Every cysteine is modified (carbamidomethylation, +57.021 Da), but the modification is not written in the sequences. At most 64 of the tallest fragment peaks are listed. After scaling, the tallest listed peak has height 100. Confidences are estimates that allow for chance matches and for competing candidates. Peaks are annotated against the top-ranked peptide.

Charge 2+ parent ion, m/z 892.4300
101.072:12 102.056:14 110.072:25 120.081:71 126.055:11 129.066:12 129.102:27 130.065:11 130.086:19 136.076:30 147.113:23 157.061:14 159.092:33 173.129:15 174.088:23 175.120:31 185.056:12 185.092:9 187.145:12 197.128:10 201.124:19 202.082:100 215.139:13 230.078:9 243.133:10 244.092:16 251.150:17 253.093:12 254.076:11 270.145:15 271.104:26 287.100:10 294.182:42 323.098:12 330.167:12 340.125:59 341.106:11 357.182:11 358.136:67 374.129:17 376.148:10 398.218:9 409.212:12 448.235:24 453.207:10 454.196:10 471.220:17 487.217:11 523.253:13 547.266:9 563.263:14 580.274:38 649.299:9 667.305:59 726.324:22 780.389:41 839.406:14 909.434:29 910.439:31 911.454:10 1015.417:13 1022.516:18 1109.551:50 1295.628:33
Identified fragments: y_1 147.113; y_2 294.182; y_3 409.212; y_4 523.253; y_5 580.274; y_6 667.305; y_7 780.389; y_8 909.434; y_9 1022.516; y_10 1109.551; y_11 1295.628; b_2 202.082; b_4 376.148; y_1-H2O 129.102; y_1-NH3 130.086; y_6-H2O 649.299; b_2-NH3 185.056; b_3-H2O 271.104; b_4-H2O 358.136; b_5-H2O 471.220; a_2 174.088; internal-SI-CO 173.129; internal-SI 201.124; internal-LE-CO 215.139; internal-ND 230.078; internal-LE 243.133; internal-GND 287.100; internal-SLE 330.167; internal-SGND 374.129; E immonium 102.056; F immonium 120.081; W immonium 159.092; y_8 M+1 910.439
Putative peptide: NSSSIWSLELSGNDFK
Confidence: high
Not ruled out: none
PTMs: none
Matched intensity: 65%
Backbone bonds with an ion: 13 of 15
From protein: Leucine-rich repeat-containing protein 74A (LRRC74A, Q0VAA2)
Position in protein: 188-203
Taxon: Homo sapiens
Precursor neutral mass: 1782.845 Da
Residues whose order the peaks leave open: N1-S2

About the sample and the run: The origin of the sample is Homo sapiens. Conditions of this sample: material: ejaculated spermatozoa. The peptides come from proteins digested with trypsin. Fragmentation method: HCD.